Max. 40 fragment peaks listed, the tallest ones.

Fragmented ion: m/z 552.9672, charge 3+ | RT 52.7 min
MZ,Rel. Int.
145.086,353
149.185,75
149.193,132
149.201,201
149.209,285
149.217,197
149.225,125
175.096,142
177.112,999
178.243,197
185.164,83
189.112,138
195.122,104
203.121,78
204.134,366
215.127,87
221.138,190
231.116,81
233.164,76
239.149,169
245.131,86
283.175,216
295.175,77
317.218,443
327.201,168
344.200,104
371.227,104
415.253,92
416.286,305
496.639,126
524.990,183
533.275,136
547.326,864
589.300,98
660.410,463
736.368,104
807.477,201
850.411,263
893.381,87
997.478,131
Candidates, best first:
1) MKLTDFNFLMVLGK (confident)
PTMs: none; Intensity explained: 40%; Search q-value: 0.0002; Measured neutral mass: 1655.880 Da; Order taken from the database: M1-D5, G13-K14
Matched peaks: 204.134 (y_2), 317.218 (y_3), 344.200 (int(LMV)), 416.286 (y_4), 547.326 (y_5), 589.300 (b_5), 660.410 (y_6), 736.368 (b_6), 807.477 (y_7), 850.411 (b_7), 997.478 (b_8)

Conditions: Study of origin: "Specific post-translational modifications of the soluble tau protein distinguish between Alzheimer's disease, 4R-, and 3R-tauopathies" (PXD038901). Organism of origin: Homo sapiens. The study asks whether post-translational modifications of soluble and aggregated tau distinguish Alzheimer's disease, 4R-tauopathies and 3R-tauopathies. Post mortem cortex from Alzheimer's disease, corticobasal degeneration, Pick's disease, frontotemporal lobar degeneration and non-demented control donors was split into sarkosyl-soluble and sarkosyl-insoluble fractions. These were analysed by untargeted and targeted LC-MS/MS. Sample details: material: post mortem brain cortex. Cleavage enzyme: trypsin. Measured on Orbitrap Fusion Lumos (HCD).